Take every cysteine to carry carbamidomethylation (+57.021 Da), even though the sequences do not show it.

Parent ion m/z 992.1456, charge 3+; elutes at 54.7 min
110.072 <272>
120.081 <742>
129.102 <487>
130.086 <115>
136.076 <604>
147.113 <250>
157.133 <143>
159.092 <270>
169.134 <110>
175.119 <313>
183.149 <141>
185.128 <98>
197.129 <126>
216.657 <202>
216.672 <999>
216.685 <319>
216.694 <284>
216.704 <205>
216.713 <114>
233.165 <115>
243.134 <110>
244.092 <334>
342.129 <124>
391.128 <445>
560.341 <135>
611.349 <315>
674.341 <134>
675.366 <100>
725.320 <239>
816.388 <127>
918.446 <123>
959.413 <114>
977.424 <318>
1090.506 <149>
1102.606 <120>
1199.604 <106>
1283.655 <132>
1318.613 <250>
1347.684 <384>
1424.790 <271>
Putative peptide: DQM(+15.99)WYEDALASSHPIILYLHGNAGTR
Confidence: tentative
Could also be: -
Neutral mass: 2973.415 Da
Peak identities: 110.072 (imm(H)), 136.076 (imm(Y)), 159.092 (imm(W)), 175.119 (y1), 244.092 (b2), 391.128 (b3), 1199.604 (y22++), 1283.655 (y23-H2O++), 1424.790 (y13)

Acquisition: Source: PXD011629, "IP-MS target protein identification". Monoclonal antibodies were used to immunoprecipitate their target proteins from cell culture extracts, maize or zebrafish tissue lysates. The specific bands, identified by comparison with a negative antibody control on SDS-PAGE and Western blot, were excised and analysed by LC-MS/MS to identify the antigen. Conditions of this sample: material: SDS-PAGE gel band of immunoprecipitate; treatment: immunoprecipitation with monoclonal antibody; extract: antibody pull-down, in-gel digest. Peptides were generated by digestion with trypsin. Ions fragmented via HCD.